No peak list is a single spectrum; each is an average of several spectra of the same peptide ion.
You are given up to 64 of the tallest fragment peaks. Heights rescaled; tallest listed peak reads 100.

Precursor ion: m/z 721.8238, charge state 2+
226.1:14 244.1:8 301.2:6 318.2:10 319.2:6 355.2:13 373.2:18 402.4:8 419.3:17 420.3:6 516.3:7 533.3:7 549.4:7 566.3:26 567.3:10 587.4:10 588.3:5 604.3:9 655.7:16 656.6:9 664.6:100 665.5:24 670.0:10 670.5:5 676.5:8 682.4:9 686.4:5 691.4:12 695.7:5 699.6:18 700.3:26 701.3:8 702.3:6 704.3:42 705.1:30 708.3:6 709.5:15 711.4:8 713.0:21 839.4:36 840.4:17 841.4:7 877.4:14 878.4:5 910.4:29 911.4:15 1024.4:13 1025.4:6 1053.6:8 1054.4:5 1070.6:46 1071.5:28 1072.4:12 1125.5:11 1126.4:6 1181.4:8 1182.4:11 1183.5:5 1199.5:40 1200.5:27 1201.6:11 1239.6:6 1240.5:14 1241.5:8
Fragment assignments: 226.1 -> b2-H2O, 244.1 -> b2, 301.2 -> y3-NH3, 318.2 -> y3, 355.2 -> b3-H2O, 373.2 -> b3, 419.3 -> y4, 516.3 -> b4-NH3, 533.3 -> b4, 549.4 -> y5-NH3, 566.3 -> y5, 567.3 -> y5 isotope, 604.3 -> b5, 664.6 -> y11++, 700.3 -> b6-NH3, 701.3 -> b6-NH3 isotope, 708.3 -> y6-H2O, 713.0 -> precursor-H2O++, 839.4 -> y7, 840.4 -> y7 isotope, 877.4 -> b7, 878.4 -> b7 isotope, 910.4 -> y8, 911.4 -> y8 isotope, 1024.4 -> b8, 1025.4 -> b8 isotope, 1070.6 -> y9, 1071.5 -> y9 isotope, 1125.5 -> b9, 1126.4 -> b9 isotope, 1199.5 -> y10, 1200.5 -> y10 isotope, 1239.6 -> b10
Best hit: DKEC(cam)ALC(cam)FTNGK - near certain, 99%
Mods: carbamidomethylation on C4 and carbamidomethylation on C7 | Elemental formula: C59H95N17O21S2 | Share of listed intensity explained: 64% | Bond coverage: 9 of 11 | Residues whose order the peaks leave open: L6-C7, G11-K12

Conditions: Source species: Escherichia coli. Fragmented using CID. The fragment scans are low resolution (about ±0.5 m/z).